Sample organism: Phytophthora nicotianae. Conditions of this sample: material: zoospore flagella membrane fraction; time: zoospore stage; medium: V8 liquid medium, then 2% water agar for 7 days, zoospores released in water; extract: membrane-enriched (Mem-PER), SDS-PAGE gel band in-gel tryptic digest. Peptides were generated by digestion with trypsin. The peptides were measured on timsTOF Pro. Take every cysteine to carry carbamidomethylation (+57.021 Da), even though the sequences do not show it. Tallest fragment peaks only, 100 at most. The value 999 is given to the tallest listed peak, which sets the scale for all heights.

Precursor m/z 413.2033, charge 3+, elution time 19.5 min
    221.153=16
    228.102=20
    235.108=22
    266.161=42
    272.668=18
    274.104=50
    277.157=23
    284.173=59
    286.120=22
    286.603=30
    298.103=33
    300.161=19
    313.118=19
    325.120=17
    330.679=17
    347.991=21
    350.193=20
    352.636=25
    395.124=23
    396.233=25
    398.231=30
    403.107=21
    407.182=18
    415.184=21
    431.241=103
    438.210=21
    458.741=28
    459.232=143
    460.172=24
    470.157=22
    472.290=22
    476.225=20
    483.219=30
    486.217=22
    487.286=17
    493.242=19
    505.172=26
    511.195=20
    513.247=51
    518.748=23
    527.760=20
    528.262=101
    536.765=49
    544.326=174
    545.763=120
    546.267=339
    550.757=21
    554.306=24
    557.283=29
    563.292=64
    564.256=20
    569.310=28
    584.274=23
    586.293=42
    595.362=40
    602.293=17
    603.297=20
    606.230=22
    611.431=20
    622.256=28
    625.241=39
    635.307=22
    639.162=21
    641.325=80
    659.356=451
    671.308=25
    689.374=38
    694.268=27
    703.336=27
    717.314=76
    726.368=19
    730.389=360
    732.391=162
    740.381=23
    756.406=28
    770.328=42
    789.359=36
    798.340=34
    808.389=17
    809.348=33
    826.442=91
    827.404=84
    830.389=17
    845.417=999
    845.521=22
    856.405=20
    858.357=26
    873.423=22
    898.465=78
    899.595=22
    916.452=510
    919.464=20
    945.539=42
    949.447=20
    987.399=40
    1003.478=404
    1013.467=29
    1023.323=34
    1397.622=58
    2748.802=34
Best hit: FSSADADLFHK
Probability: 99%
Also possible: none close
Mods: none | Chemical formula: C56H80N14O18 | Monoisotopic mass: 1236.5775 Da | Share of listed intensity explained: 54% | Bonds covered: 9 of 10
Fragment matches:
235.108 b2
266.161 y2-H2O
272.668 y4++
274.104 internal SAD
284.173 y2
415.184 internal DADL
431.241 y3
493.242 y9-H2O++
513.247 internal DLFH
544.326 y4
545.763 y10++
659.356 y5
694.268 b7
730.389 y6
827.404 y7-H2O
845.417 y7
916.452 y8
1003.478 y9